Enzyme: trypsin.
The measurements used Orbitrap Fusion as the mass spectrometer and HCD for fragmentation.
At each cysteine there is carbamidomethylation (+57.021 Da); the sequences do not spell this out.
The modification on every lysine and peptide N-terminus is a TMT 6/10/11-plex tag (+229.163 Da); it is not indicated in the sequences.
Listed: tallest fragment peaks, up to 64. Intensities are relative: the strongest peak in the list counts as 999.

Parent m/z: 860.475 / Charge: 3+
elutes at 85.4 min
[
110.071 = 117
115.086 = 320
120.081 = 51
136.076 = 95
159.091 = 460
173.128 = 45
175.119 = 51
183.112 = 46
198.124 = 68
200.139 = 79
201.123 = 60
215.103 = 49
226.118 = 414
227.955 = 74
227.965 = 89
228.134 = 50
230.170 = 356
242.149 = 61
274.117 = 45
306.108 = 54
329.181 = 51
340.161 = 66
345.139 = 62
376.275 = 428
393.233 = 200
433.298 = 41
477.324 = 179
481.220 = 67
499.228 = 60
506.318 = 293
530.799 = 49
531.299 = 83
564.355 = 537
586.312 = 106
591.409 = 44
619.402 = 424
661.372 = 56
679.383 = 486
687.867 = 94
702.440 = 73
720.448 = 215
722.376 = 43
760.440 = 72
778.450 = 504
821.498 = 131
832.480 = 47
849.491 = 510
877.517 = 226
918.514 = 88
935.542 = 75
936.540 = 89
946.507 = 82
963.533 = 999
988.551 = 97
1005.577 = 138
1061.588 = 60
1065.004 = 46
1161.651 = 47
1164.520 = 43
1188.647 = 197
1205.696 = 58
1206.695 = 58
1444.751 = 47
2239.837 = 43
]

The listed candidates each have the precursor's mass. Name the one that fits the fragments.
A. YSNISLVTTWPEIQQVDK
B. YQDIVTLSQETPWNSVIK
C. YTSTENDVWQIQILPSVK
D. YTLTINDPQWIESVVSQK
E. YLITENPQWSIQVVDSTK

Answer: E

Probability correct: 99%
Annotated peaks: Y immonium at 136.076, W immonium at 159.091, internal SI-CO at 173.128, internal SI-H2O at 183.112, internal PQ-CO at 198.124, internal QV-CO at 200.139, internal SI at 201.123, internal VD at 215.103, internal PQ at 226.118, internal QV at 228.134, tag ion at 230.170, internal IQ at 242.149, internal WS at 274.117, internal SIQ at 329.181, internal NPQ at 340.161, internal TEN at 345.139, y1 at 376.275, b1 at 393.233, y2 at 477.324, internal PQWS at 499.228, b2 at 506.318, y3 at 564.355, a3 at 591.409, b3 at 619.402, y4-H2O at 661.372, y4 at 679.383, b4-H2O at 702.440, b4 at 720.448, y5-H2O at 760.440, y5 at 778.450, a5 at 821.498, b5 at 849.491, y6 at 877.517, a6 at 935.542, b6-NH3 at 946.507, b6 at 963.533, y7-NH3 at 988.551, y7 at 1005.577, b8 at 1188.647, y9 at 1205.696, y9 13C at 1206.695